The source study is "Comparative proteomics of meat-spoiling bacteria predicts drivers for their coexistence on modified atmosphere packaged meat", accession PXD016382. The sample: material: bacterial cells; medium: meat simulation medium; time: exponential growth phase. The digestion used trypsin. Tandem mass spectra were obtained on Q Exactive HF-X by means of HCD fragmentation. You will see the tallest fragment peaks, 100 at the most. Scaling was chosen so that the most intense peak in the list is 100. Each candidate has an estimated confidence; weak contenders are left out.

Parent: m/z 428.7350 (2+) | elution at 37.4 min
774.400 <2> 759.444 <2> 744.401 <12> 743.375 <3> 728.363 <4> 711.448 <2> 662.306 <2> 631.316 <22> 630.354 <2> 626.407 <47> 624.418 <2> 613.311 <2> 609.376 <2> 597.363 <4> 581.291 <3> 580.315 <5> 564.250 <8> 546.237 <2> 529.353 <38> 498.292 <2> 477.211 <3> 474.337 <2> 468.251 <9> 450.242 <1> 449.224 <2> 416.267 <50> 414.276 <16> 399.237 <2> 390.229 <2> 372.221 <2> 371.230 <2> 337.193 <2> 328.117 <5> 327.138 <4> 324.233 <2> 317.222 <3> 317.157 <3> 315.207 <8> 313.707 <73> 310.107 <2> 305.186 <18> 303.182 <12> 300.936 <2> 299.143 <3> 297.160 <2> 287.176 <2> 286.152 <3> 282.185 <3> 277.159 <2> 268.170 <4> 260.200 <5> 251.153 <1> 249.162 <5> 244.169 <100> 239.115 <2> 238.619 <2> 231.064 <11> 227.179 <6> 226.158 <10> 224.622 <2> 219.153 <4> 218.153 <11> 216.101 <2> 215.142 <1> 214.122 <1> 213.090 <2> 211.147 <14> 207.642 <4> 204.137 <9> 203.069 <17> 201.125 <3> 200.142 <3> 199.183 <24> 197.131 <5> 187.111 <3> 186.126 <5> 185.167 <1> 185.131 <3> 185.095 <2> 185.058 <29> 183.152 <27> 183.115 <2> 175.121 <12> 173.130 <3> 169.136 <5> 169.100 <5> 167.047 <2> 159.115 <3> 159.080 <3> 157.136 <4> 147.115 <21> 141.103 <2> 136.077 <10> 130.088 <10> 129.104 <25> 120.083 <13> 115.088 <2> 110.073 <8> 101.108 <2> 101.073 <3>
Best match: DDPLLQR
Confidence in the match: 98%
Modified residues: none
Chemical formula: C36H61N11O13
Precursor mass error: +12.1 ppm
Bonds covered: 5 of 6
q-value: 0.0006
Organism: Carnobacterium maltaromaticum
Measured neutral mass: 855.455 Da
Order not fixed by the main ion series: none
Ions assigned:
m/z 313.71: y5 2+
m/z 416.27: y3
m/z 626.41: y5
m/z 529.35: y4
m/z 203.07: a2
m/z 303.18: y2
m/z 175.12: y1
m/z 231.06: b2
m/z 328.12: b3
m/z 101.07: Q immonium
m/z 286.15: y2-NH3
m/z 310.11: b3-H2O
m/z 399.24: y3-NH3
m/z 609.38: y5-NH3
m/z 324.23: PLL internal
Probable co-eluting peptide: ILYYTGK/2 at m/z 429.25, with y1 147.12, y2 204.14, b2 227.18, y3 305.19, y4 468.25, y5 631.32, y6 744.40